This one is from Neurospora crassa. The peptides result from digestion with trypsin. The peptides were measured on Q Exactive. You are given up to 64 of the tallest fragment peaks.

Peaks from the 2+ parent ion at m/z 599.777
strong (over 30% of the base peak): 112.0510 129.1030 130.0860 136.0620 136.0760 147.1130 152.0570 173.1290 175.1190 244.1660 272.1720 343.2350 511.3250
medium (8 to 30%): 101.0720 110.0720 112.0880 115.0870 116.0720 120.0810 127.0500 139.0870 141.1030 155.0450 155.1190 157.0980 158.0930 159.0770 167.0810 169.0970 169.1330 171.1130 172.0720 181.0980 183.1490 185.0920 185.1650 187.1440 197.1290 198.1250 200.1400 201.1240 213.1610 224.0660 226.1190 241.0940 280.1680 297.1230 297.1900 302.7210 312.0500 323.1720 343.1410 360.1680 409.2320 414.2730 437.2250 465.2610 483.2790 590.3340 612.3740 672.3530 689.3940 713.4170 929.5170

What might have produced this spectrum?
GNS[+79.9663]FTTPAPVK
Confidence: near certain

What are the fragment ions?
y1-H2O 129.1030
y3 343.2350
y1 147.1130
y5 511.3250
y1-NH3 130.0860
b3-H3PO4 241.0940
imm. F 120.0810
b2 172.0720
y7 713.4170
y6 612.3740
b2-NH3 155.0450
y4 414.2730
y9-H3PO4 929.5170
y9-H3PO4(2+) 465.2610